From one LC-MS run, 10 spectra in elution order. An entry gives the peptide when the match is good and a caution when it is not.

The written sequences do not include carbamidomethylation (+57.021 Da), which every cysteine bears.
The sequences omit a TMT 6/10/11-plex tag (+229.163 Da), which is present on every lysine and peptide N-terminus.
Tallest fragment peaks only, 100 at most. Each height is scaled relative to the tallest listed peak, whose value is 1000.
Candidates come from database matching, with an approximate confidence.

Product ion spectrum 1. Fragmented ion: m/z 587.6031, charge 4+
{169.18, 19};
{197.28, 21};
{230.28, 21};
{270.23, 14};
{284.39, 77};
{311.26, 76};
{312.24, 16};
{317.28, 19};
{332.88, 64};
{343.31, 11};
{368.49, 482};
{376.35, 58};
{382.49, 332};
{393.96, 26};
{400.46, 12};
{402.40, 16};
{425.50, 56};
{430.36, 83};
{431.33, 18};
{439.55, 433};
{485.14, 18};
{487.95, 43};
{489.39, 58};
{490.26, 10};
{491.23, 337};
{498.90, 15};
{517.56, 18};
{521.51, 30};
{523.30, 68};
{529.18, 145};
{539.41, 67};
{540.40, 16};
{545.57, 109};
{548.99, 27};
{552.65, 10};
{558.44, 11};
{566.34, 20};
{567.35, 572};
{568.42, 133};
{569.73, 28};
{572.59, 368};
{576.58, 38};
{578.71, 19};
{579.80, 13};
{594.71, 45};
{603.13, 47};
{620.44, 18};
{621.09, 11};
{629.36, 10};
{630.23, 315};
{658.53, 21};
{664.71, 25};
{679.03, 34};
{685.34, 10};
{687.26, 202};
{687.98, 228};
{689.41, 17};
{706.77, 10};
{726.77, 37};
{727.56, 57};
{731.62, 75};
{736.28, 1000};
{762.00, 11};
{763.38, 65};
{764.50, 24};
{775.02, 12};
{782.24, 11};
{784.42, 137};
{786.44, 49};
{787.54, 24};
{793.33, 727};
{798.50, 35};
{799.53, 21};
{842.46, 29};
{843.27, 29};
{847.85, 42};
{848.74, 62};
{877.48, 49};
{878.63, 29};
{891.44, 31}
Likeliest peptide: SLHPVNPN[Deamidated]DKPTVIK
Confidence: fairly high, 90%
Elemental formula: C98[13C]12H182N23[15N]3O29; Backbone bonds with an ion: 10 of 14
Interpreted peaks: 376.35 = y1 +K | 489.39 = y2 +I | 786.44 = y5 +PTV | 572.59 = y6 2+ +K | 630.23 = y7 2+ +D | 687.26 = y8 2+ +N[Deamidated] | 736.28 = y9 2+ +P | 491.23 = y9 3+ | 793.33 = y10 2+ +N | 529.18 = y10 3+ | 430.36 = b2 +SL | 567.35 = b3 +H | 763.38 = b5 +PV | 382.49 = b5 2+ | 877.48 = b6 +N | 439.55 = b6 2+ | 487.95 = b7 2+ +P | 545.57 = b8 2+ +N[Deamidated] | 539.41 = a3 | 784.42 = y10-NH3 2+ or y10-H2O 2+ | 431.33 = b2 M+1 | 490.26 = y2 M+1 | 568.42 = b3 M+1 | 764.50 = b5 M+1 | 787.54 = y5 M+1 | 878.63 = b6 M+1

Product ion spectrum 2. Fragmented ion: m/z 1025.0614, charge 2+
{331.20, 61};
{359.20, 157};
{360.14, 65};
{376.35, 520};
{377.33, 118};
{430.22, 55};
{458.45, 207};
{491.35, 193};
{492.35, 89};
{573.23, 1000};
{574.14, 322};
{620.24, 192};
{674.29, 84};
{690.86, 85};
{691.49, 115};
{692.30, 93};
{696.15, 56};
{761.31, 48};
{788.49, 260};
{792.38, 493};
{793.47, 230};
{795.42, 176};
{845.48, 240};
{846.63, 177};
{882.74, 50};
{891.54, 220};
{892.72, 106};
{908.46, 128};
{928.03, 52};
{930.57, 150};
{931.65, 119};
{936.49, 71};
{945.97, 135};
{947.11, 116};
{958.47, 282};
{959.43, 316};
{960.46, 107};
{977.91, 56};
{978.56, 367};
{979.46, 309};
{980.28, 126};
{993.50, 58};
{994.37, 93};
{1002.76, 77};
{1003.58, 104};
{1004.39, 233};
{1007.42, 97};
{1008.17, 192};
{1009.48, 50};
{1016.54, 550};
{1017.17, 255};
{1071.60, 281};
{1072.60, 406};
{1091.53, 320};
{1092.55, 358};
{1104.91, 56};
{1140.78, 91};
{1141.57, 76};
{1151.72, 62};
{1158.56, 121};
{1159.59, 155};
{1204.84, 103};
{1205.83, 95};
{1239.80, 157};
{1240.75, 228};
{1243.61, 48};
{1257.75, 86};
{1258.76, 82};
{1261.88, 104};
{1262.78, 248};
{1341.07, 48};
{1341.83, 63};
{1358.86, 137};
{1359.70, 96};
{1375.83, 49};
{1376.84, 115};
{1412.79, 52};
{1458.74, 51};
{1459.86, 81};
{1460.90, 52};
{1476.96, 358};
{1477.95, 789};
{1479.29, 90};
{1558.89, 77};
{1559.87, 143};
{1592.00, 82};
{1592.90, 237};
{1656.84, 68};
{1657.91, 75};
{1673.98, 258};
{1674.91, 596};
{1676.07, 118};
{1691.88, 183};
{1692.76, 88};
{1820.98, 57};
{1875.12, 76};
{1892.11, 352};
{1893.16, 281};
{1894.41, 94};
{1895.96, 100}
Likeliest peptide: EVDTNGILSVTAEDK
Confidence: high, 99%
Elemental formula: C82[13C]8H151N19[15N]2O32; Backbone bonds with an ion: 14 of 14
Interpreted peaks: 376.35 = y1 +K | 491.35 = y2 +D | 620.24 = y3 +E | 691.49 = y4 +A | 792.38 = y5 +T | 891.54 = y6 +V | 978.56 = y7 +S | 1091.53 = y8 +L | 1204.84 = y9 +I | 1261.88 = y10 +G | 1375.83 = y11 +N | 1476.96 = y12 +T | 1592.00 = y13 +D | 359.20 = b1 +E | 458.45 = b2 +V | 573.23 = b3 +D | 674.29 = b4 +T | 788.49 = b5 +N | 845.48 = b6 +G | 958.47 = b7 +I | 1071.60 = b8 +L | 1158.56 = b9 +S | 1257.75 = b10 +V | 1358.86 = b11 +T | 1558.89 = b13 +AE | 1243.61 = y10-H2O | 1458.74 = y12-H2O | 1459.86 = y12-NH3 | 1140.78 = b9-H2O | 1239.80 = b10-H2O | 1240.75 = b10-NH3 | 1341.83 = b11-NH3 | 1412.79 = b12-NH3 | 1656.84 = b14-NH3 | 331.20 = a1 | 430.22 = a2 | 930.57 = a7 | 1673.98 = b14 or y14-NH3 | 1016.54 = parent-H2O 2+ | 377.33 = y1 M+1 | 574.14 = b3 M+1 | 793.47 = y5 M+1 | 892.72 = y6 M+1 | 1205.83 = y9 M+1 | 1258.76 = b10 M+1 | 1359.70 = b11 M+1 | 1460.90 = y12-NH3 M+1 | 1657.91 = b14-NH3 M+1

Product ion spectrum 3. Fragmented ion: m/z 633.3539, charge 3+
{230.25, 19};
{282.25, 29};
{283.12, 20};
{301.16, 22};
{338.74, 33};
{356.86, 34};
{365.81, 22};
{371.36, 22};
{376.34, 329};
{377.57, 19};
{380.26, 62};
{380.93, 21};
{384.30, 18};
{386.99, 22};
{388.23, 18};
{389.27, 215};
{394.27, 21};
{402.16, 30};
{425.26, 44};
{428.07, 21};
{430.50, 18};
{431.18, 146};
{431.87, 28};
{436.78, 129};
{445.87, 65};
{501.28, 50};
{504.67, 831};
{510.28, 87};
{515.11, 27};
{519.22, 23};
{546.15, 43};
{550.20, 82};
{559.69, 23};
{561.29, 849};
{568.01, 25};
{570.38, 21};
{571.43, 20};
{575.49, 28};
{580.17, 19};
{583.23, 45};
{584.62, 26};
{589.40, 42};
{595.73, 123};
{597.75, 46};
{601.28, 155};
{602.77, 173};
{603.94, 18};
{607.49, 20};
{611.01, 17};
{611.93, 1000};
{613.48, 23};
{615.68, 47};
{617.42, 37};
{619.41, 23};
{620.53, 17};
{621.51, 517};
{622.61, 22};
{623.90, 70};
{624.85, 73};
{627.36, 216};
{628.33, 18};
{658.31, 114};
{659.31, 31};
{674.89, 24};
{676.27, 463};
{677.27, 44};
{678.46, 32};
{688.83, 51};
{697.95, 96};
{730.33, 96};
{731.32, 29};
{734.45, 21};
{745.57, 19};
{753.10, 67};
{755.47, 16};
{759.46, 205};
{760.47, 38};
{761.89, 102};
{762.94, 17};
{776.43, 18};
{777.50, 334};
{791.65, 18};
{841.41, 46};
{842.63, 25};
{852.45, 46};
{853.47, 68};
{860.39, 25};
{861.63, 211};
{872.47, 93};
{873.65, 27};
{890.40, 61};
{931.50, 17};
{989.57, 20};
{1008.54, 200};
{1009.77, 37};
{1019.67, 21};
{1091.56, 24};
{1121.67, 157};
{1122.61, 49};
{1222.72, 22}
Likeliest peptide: SALTQMFLTN[Deamidated]GQK
Confidence: fairly high, 95%
Elemental formula: C78[13C]8H142N18[15N]2O25S; Backbone bonds with an ion: 8 of 12
Interpreted peaks: 376.34 = y1 +K | 676.27 = y4 +N[Deamidated]GQ | 777.50 = y5 +T | 389.27 = y5 2+ | 445.87 = y6 2+ +L | 501.28 = b3 +SAL | 730.33 = b5 +TQ | 861.63 = b6 +M | 431.18 = b6 2+ | 1008.54 = b7 +F | 1121.67 = b8 +L | 1222.72 = b9 +T | 611.93 = b9 2+ | 697.95 = b11 2+ +N[Deamidated]G | 761.89 = b12 2+ +Q | 658.31 = y4-H2O | 759.46 = y5-H2O | 872.47 = y6-H2O | 436.78 = y6-H2O 2+ | 510.28 = y7-H2O 2+ | 504.67 = b7 2+ or y2 | 561.29 = y3 or b8 2+ | 627.36 = parent-H2O 3+ | 659.31 = y4-H2O M+1 | 677.27 = y4 M+1 | 731.32 = b5 M+1 | 873.65 = y6-H2O M+1 | 1122.61 = b8 M+1

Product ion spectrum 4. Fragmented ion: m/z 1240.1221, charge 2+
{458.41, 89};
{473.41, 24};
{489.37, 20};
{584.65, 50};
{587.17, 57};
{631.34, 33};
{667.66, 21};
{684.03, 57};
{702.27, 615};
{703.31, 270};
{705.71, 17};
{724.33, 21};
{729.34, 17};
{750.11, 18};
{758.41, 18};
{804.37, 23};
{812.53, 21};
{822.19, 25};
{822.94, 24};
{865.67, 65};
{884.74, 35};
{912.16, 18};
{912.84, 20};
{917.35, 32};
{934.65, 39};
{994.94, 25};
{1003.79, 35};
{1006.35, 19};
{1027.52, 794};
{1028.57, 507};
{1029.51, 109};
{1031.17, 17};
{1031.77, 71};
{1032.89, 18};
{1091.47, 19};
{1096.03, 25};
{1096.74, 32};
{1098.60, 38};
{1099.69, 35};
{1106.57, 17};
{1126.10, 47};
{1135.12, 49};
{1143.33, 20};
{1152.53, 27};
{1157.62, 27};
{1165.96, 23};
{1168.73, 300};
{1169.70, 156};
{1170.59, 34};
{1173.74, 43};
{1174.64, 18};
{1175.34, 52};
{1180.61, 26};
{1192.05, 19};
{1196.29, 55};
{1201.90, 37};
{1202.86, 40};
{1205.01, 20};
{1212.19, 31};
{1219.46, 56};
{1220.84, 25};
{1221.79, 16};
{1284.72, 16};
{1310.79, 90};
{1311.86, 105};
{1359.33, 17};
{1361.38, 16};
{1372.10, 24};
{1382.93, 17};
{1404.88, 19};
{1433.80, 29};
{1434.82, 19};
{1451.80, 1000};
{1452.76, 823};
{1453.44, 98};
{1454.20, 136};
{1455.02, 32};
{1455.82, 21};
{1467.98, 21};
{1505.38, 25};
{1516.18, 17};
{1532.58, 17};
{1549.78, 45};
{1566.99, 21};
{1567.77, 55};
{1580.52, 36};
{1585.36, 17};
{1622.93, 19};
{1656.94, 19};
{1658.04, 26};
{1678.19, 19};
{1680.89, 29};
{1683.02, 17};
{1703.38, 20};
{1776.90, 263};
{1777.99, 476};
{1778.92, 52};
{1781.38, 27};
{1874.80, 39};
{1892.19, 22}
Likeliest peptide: VEEDPIDPADAYIYQGAAVGR as its M+1 isotope
Confidence: medium, 80%
Other candidates: VEEDPIDPADAYIYQ[Deamidated]GAAVGR [very low, 10%]
A deamidated peptide is hard to tell from a heavier isotope of the unmodified one.
Interpreted peaks under the best match: 473.41 = y5 | 934.65 = y9 | 1168.73 = y11 +AY | 1451.80 = y14 +PAD | 1776.90 = y17 +PID | 458.41 = b2 +VE | 587.17 = b3 +E | 702.27 = b4 +D | 1027.52 = b7 +PID | 1310.79 = b10 +PAD | 1658.04 = b13 +AYI | 804.37 = y8-NH3 | 1433.80 = y14-H2O | 1549.78 = y15-NH3 | 1096.74 = a8 | 703.31 = b4 M+1 | 1028.57 = b7 M+1 | 1169.70 = y11 M+1 | 1452.76 = y14 M+1

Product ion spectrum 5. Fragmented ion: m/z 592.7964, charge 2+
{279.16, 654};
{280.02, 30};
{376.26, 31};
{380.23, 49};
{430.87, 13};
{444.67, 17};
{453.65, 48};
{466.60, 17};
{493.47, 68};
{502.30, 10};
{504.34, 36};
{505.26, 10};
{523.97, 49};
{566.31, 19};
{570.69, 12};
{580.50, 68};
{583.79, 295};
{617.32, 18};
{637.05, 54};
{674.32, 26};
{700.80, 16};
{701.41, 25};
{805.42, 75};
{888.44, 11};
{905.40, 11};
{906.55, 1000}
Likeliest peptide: APFEMTPY
Confidence: medium, 65%
Interpreted peaks: 279.16 = y2 +PY | 674.32 = b4 | 805.42 = b5 +M | 906.55 = b6 +T | 888.44 = b6-H2O | 583.79 = parent-H2O 2+

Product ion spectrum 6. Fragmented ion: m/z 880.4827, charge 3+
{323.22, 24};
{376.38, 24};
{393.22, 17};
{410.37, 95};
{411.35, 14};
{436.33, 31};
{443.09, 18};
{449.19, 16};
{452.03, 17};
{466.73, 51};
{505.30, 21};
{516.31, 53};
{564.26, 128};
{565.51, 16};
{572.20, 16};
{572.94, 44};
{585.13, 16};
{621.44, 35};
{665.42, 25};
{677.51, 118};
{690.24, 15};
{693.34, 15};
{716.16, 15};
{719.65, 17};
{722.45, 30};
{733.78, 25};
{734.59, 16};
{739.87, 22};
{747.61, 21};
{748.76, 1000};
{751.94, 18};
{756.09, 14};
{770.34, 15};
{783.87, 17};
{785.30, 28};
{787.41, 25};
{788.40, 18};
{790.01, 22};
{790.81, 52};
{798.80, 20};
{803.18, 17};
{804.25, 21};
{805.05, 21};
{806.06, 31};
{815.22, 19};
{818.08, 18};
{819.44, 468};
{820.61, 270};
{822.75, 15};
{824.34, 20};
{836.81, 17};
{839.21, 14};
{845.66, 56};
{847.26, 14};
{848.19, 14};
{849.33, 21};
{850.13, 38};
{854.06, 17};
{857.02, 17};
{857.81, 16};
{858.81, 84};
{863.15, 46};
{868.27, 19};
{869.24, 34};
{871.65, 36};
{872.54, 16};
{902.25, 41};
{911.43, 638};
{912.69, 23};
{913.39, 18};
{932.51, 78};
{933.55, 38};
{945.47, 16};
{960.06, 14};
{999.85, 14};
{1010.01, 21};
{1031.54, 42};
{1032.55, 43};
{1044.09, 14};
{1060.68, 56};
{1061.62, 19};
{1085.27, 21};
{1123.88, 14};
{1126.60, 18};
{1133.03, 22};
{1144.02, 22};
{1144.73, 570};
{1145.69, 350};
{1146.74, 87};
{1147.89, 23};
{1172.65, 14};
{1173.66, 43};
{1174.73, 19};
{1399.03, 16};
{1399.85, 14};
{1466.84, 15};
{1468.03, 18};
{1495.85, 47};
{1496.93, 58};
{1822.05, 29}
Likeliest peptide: AIGNMSVELPPGALQLPGCEK
Confidence: high, 99%
Elemental formula: C110[13C]8H197N27[15N]2O34S2; Backbone bonds with an ion: 12 of 20
Interpreted peaks: 376.38 = y1 +K | 505.30 = y2 +E | 665.42 = y3 +C | 722.45 = y4 +G | 819.44 = y5 +P | 410.37 = y5 2+ | 932.51 = y6 +L | 466.73 = y6 2+ | 1060.68 = y7 +Q | 1173.66 = y8 +L | 1495.85 = y12 | 748.76 = y12 2+ | 805.05 = y13 2+ +L | 1085.27 = y18 2+ | 1031.54 = b8 | 1144.73 = b9 +L | 621.44 = b10 2+ +P | 1466.84 = b13 +PGA | 911.43 = b16 2+ +LQL | 845.66 = b15-H2O 2+ | 820.61 = y5 M+1 | 933.55 = y6 M+1 | 1061.62 = y7 M+1 | 1145.69 = b9 M+1 | 1174.73 = y8 M+1

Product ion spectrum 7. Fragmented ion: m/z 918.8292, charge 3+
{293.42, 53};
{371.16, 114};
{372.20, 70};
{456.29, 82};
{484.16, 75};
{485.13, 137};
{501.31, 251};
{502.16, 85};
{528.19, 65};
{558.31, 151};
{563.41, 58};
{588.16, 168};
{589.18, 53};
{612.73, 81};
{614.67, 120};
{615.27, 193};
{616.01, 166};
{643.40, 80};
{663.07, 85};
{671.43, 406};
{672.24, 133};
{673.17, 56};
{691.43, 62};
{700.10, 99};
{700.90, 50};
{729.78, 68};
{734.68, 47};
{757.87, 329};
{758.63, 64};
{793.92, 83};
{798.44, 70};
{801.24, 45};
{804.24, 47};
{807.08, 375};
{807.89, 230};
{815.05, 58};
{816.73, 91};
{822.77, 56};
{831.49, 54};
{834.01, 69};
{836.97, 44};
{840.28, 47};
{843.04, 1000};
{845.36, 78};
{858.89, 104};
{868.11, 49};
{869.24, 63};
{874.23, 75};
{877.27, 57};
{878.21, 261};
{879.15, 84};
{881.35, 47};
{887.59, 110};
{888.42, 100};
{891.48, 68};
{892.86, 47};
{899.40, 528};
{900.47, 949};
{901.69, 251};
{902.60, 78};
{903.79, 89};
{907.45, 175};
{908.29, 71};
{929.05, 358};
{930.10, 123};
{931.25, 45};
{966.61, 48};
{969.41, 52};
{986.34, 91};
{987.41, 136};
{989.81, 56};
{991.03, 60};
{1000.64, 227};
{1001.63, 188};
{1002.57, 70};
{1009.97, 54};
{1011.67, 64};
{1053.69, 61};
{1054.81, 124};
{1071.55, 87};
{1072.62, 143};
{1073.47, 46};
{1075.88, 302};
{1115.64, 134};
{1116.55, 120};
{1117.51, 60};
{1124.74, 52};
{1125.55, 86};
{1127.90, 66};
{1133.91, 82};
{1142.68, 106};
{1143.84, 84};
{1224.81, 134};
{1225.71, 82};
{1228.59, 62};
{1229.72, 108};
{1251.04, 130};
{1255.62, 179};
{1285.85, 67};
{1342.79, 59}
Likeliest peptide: VDGTN[Deamidated]GIVEILGDVAATPTLSPSAAR
Confidence: medium, 80%
Interpreted peaks: 588.16 = y6 | 899.40 = y9 +PTL | 1000.64 = y10 +T | 1071.55 = y11 +A | 1142.68 = y12 +A | 991.03 = y20 2+ | 887.59 = b7 | 1115.64 = b9 +VE | 1228.59 = b10 +I | 671.43 = b11 2+ +L | 757.87 = b13 2+ +GD | 807.08 = b14 2+ +V | 878.21 = b16 2+ +AA | 1255.62 = b24 2+ | 1125.55 = y12-NH3 | 501.31 = y5 or b3 | 589.18 = y6 M+1 | 1116.55 = b9 M+1 | 1143.84 = y12 M+1

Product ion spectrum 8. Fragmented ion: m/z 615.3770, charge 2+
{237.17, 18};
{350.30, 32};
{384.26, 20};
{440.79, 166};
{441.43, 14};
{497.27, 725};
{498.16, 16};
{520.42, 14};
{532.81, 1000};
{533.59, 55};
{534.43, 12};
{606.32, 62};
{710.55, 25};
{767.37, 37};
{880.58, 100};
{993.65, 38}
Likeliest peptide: AAAGPLGLIAF
Confidence: fairly high, 90%
Elemental formula: C56[13C]4H97N12[15N]O14; Backbone bonds with an ion: 4 of 10
Interpreted peaks: 237.17 = y2 +AF | 350.30 = y3 +I | 710.55 = b6 | 767.37 = b7 +G | 880.58 = b8 +L | 993.65 = b9 +I | 606.32 = parent-H2O 2+

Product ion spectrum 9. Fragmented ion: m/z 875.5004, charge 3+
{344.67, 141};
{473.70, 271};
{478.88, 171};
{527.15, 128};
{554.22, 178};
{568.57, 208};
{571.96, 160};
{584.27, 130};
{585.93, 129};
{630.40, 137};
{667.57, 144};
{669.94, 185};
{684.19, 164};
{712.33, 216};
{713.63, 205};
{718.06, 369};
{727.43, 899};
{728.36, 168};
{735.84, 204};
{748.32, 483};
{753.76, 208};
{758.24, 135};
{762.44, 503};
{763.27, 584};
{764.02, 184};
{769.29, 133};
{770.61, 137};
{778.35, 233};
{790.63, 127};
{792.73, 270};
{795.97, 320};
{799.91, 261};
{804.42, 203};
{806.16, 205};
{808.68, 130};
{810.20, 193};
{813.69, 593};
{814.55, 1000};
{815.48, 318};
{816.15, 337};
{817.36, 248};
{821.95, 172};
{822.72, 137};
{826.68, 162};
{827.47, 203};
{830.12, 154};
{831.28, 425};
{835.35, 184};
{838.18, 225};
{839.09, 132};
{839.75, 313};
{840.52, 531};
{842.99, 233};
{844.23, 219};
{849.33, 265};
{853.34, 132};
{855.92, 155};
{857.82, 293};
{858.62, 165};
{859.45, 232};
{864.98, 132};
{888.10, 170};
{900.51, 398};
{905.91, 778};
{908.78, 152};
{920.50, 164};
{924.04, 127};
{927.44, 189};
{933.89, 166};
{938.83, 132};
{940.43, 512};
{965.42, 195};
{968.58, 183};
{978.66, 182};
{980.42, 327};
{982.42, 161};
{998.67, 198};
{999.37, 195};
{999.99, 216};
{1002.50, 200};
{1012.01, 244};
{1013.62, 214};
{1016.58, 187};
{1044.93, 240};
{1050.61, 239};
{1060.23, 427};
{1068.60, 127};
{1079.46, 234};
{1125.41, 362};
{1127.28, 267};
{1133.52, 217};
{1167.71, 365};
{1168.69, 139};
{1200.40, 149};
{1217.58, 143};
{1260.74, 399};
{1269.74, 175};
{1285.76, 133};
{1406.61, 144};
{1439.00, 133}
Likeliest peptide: EEVARAALEAANEILRLADALR as its M+1 isotope
Confidence: low, 60%
Interpreted peaks: 927.44 = y8 | 713.63 = y13 2+ | 1068.60 = y20 2+ | 478.88 = b7 2+ | 1269.74 = b10 +LEA | 792.73 = b13 2+ +ANE | 814.55 = y7 or b5 | 905.91 = y17 2+ or b15 2+ | 1133.52 = y21 2+ or b19 2+

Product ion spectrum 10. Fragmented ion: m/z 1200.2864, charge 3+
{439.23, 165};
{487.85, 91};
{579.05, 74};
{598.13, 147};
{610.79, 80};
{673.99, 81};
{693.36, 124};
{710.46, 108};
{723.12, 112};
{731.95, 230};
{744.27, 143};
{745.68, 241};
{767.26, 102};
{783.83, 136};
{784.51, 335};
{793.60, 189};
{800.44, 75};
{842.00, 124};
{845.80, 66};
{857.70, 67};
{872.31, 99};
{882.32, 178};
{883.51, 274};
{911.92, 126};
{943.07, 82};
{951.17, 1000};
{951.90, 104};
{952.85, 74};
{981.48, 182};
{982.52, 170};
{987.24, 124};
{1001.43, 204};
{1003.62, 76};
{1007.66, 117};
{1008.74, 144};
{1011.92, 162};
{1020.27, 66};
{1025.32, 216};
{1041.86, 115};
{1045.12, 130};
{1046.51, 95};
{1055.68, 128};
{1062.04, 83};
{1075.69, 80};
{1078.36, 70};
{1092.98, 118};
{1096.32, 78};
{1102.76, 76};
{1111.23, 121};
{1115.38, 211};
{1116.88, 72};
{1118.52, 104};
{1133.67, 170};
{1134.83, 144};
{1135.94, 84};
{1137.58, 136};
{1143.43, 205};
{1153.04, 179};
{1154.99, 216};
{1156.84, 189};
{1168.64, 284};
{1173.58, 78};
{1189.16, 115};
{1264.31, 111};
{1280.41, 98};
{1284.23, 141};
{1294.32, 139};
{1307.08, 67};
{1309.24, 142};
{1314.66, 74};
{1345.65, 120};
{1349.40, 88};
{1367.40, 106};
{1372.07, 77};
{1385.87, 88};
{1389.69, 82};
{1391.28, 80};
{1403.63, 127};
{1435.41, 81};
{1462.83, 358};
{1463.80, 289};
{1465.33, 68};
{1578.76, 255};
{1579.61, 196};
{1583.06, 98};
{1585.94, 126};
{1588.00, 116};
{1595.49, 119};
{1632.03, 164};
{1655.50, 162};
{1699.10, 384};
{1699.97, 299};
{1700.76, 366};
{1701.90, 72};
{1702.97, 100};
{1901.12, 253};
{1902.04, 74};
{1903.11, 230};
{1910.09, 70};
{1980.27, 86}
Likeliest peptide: VTAGDAIDAINDSLLPILDPGDIVVDGGNSNYR
Confidence: fairly high, 90%
Elemental formula: C153[13C]4H253N40[15N]O55; Backbone bonds with an ion: 11 of 32
Interpreted peaks: 710.46 = y6 | 882.32 = y8 +DG | 981.48 = y9 +V | 1462.83 = y14 | 731.95 = y14 2+ | 1901.12 = y18 | 951.17 = y18 2+ | 1007.66 = y19 2+ +L | 1314.66 = y25 2+ | 1372.07 = y26 2+ +D | 857.70 = b7 | 1156.84 = b10 +DAI | 579.05 = b10 2+ | 1385.87 = b12 +ND | 1585.94 = b14 +SL | 1699.10 = b15 +L | 1011.92 = b18 2+ +PIL | 1699.97 = b15 M+1 | 1902.04 = y18 M+1

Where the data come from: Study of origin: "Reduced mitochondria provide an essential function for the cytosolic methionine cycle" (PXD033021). In terms of species, the sample is from Paratrimastix pyriformis. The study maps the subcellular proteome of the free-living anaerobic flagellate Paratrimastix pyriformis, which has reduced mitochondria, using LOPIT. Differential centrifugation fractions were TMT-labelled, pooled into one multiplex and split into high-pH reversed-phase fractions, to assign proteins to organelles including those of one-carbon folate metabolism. Conditions of this sample: material: cells; tmt channels: differential centrifugation subcellular fractions (LOPIT). The proteins had been digested by trypsin. Precursors were fragmented using CID; instrument: Orbitrap Fusion. MS2 resolution: low (0.5 m/z tolerance).